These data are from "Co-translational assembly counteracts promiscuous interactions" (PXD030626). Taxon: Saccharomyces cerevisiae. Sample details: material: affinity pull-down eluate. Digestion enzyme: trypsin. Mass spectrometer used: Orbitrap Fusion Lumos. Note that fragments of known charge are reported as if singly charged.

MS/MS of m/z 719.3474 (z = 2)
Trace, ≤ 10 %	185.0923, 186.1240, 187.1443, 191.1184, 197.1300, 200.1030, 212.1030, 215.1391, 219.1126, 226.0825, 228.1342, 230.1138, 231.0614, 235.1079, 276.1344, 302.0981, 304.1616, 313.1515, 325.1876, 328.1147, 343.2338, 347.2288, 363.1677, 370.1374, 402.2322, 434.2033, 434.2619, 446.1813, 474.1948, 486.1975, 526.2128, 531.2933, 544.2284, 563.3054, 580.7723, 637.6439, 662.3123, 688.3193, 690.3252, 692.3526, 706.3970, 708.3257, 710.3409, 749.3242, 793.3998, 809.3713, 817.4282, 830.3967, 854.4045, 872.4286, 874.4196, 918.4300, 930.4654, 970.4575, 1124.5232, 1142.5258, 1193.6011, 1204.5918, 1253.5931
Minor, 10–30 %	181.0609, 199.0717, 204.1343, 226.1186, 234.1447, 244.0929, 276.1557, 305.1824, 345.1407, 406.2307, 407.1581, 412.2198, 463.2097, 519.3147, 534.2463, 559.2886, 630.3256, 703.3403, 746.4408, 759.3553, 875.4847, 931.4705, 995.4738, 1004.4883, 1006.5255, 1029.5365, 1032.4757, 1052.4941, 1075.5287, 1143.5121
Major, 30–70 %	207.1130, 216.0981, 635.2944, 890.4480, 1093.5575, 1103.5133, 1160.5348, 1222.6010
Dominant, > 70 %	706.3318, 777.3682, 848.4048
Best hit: SQESMENILTTGK
ID confidence: 0.99
Formula: C58H100N16O24S; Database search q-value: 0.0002; Protein match: Anaphase-promoting complex subunit CDC23 (CDC23, P16522); Position in protein: 132-144; Neutral mass: 1436.680 Da; Order not fixed by the main ion series: S1-Q2, N7-I8, G12-K13
Annotation: {"1222.6010": "y11", "216.0981": "b2", "1093.5575": "y10", "406.2307": "y4", "519.3147": "y5", "875.4847": "y8", "1032.4757": "b9", "1006.5255": "y9", "746.4408": "y7", "305.1824": "y3", "204.1343": "y2", "345.1407": "b3", "199.0717": "b2-NH3", "328.1147": "b3-NH3", "1204.5918": "y11-H2O", "710.3409": "prec-H2O++", "186.1240": "y2-H2O"}